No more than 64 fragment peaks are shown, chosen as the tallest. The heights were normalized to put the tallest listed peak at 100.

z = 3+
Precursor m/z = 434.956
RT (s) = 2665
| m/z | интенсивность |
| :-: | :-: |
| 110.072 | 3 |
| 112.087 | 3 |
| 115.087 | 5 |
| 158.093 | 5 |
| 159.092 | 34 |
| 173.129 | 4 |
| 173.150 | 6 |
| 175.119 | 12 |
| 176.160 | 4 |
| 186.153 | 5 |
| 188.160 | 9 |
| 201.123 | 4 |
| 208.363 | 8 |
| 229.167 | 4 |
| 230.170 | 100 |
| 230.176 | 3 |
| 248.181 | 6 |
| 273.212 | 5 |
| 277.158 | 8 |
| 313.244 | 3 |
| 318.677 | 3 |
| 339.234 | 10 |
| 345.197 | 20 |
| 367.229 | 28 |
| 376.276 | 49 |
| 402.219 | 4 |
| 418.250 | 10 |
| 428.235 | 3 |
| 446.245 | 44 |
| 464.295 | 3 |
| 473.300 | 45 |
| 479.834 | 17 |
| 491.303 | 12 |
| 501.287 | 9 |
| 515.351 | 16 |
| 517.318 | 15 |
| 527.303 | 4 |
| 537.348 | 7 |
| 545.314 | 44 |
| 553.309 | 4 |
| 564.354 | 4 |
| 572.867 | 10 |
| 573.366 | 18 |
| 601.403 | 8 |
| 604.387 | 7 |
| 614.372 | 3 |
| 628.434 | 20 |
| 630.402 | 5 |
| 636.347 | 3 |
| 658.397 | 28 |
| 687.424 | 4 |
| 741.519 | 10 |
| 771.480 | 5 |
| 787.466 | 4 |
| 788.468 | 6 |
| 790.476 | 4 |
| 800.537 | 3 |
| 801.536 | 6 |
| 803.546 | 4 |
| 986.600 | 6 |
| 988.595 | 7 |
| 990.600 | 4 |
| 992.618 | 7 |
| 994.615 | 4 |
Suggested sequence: [TMT6plex]-DTVLLRK[TMT6plex]
Certainty: 0.98
Mods: a TMT 6/10/11-plex tag on the N-terminus and a TMT 6/10/11-plex tag on K7
Calculated mass: 1301.8437 Da
Explained intensity: 52%
Bond coverage: 6 of 6
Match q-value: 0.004
Source protein: Dipeptidyl peptidase 3 (DPP3, Q9NY33)
Position in protein: 660-666
Taxon: Homo sapiens
Observed mass: 1301.846 Da
Ion assignments: Imm-R-NH3 at 112.087; intact tag at 230.170; b1+ at 345.197; y1+ at 376.276; a2+ at 418.250; b2-H2O+ at 428.235; b2+ at 446.245; b6++ at 464.295; y6++ at 479.834; y2-NH3+ at 515.351; a3+ at 517.318; b3-H2O+ at 527.303; b3+ at 545.314; y3-NH3+ at 628.434; a4+ at 630.402; b4+ at 658.397; y4-NH3+ at 741.519; b5+ at 771.480

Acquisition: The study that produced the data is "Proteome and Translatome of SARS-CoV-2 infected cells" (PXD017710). Species sampled: Homo sapiens. Experimental condition: run type: fraction series; material: cells; fraction: 6. For digestion, trypsin was used. Peptides were fragmented with HCD and the spectra were recorded on Q Exactive HF.